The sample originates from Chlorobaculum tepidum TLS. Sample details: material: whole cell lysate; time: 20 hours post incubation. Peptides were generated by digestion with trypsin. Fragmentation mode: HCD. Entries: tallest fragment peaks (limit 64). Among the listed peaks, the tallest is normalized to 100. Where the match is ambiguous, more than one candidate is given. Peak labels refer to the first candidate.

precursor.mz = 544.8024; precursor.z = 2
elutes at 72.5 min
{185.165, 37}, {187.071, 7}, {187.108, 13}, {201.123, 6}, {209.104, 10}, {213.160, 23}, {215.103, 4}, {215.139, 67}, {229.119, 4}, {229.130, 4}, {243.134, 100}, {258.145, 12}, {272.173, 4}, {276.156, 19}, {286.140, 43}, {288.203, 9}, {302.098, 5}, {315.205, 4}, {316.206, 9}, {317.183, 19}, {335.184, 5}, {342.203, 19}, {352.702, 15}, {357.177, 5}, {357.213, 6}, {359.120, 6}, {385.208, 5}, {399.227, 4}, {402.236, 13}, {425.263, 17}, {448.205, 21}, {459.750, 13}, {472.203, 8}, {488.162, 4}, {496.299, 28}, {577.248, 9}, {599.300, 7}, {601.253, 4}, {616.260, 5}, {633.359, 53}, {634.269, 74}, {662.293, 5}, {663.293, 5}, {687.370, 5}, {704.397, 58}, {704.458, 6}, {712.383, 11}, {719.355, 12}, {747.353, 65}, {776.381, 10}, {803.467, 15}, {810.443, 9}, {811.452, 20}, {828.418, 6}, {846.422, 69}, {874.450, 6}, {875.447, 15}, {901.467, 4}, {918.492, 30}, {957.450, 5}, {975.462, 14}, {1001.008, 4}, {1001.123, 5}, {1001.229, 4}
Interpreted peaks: y2 +LR = 288.203; y3 +H = 425.263; y4 +A = 496.299; y5 +H = 633.359; y5(2+) = 317.183; y6 +A = 704.397; y6(2+) = 352.702; y7 +V = 803.467; y7(2+) = 402.236; y8 +D = 918.492; y8(2+) = 459.750; b3 +GLD = 286.140; b4 +V = 385.208; y6-17 = 687.370; y8-17 = 901.467; a3 = 258.145; a4 = 357.213; internal LDVA = 399.227
Possible identities:
#1 GLDVAHAHLR [near certain, 99%]
PTMs: none; Chemical formula: C47H77N17O13; Calculated mass: 1087.5887 Da; Mass error: +1.4 ppm; Share of listed intensity explained: 31%; Cleavages seen: 7 of 9; Protein match: Alpha oxoglutarate ferredoxin oxidoreductase, alpha subunit (CT0163, Q8KG07); Position in protein: 550-559; Taxon: Chlorobaculum tepidum; Residues the ladder does not order: G1-L2, L9-R10